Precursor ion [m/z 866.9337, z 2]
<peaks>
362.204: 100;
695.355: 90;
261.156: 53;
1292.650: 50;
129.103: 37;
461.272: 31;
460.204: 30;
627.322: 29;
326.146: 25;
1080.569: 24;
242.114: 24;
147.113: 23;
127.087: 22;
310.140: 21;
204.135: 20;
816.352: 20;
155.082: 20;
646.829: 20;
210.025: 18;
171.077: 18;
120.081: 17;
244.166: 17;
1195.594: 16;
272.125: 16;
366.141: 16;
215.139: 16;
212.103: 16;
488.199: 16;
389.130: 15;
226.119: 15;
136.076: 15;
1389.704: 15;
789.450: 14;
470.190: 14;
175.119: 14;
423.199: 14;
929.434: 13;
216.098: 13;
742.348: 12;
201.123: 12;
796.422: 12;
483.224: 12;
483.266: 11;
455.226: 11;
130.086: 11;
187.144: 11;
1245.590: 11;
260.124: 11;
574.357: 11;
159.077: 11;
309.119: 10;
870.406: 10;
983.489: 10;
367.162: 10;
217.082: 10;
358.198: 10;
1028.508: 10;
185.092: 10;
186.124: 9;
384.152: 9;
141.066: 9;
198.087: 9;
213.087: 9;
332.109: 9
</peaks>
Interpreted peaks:
| m/z | ion |
|---|---|
| 147.11 | y1 |
| 204.14 | y2 |
| 261.16 | y3 |
| 362.20 | y4 |
| 461.27 | y5 |
| 574.36 | y6 |
| 789.45 | y8 |
| 1080.57 | y11 |
| 1195.59 | y12 |
| 1292.65 | y13 |
| 646.83 | y13^2 |
| 1389.70 | y14 |
| 695.36 | y14^2 |
| 129.10 | y1-18 |
| 130.09 | y1-17 |
| 186.12 | y2-18 |
| 212.10 | b3-18 |
| 326.15 | b5-18 |
| 423.20 | b6-18 |
| 127.09 | internal GP-28 |
| 141.07 | internal GT-18 |
| 155.08 | internal GP |
| 159.08 | internal GT |
| 185.09 | internal PD-28 |
| 198.09 | internal TN-18 |
| 201.12 | internal VT |
| 213.09 | internal PD |
| 216.10 | internal TN |
| 310.14 | internal PPD |
| 367.16 | internal GPPD |
| 120.08 | immonium F |
Possible peptides:
1. AGTGGPPDGSFTNLVTGGK (0.99)
Modified residues: none
Elemental formula: C74H117N21O27
Mass error: +5.8 ppm
Share of listed intensity explained: 61%
Backbone bonds with an ion: 11 of 18
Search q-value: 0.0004
Stretches of unproven order: A1-G5, G9-F11, T12-N13

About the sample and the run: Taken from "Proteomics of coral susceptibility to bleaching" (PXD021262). Protein cleavage by trypsin. The measurements used Q Exactive as the mass spectrometer and HCD for fragmentation.